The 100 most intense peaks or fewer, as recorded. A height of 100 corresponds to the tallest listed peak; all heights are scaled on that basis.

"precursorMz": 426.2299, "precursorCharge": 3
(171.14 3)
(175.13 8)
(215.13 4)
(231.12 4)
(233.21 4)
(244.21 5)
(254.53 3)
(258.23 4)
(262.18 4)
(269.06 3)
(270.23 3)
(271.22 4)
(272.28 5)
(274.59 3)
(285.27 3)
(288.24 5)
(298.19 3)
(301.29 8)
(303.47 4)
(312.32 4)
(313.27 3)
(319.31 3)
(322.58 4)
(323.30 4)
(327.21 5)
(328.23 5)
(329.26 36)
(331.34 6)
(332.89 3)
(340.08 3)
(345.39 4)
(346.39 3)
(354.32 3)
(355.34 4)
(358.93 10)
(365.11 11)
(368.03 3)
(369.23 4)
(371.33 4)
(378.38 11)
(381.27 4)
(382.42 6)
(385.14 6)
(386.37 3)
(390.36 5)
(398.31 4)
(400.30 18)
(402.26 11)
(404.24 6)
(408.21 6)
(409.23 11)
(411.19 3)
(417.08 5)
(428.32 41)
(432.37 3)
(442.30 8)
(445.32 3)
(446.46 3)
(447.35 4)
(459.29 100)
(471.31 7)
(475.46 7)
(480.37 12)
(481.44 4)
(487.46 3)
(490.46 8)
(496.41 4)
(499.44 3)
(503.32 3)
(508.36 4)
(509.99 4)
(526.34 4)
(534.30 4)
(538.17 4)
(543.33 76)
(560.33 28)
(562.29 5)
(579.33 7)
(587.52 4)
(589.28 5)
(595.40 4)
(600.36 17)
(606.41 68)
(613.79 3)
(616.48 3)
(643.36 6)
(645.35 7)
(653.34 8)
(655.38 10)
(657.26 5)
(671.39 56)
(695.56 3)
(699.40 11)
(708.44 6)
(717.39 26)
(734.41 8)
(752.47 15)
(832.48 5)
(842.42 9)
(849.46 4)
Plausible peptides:
1. RTAVDQFGNIR | 99%
Formula: C54H89N19O17 | Calculated monoisotopic mass: 1275.6684 Da | Error: -0.4 ppm | Backbone bonds with an ion: 9 of 10 | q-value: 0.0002 | Residues the ladder does not order: R1-T2
Assigned peaks: y1 = 175.13 | b2 = 258.23 | y2 = 288.24 | b3 = 329.26 | a4 = 400.30 | y3 = 402.26 | b4 = 428.32 | y4-NH3 = 442.30 | y4 = 459.29 | b5 = 543.33 | y5 = 606.41 | b6 = 671.39 | y6-NH3 = 717.39 | y6 = 734.41 | y7 = 849.46

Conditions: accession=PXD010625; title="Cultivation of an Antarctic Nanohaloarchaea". Experimental condition: run type: fraction series; organism: Candidatus Nanohaloarchaeum antarcticus with Halorubrum lacusprofundi (enrichment co-culture); material: cells (whole cell protein extract); extract: SDS-PAGE gel slice, in-gel trypsin digest; fraction: gel slice 95-175 kDa. The peptides come from proteins digested with trypsin. The instrument used was Orbitrap Fusion Lumos. The fragment scans are low resolution (about ±0.5 m/z).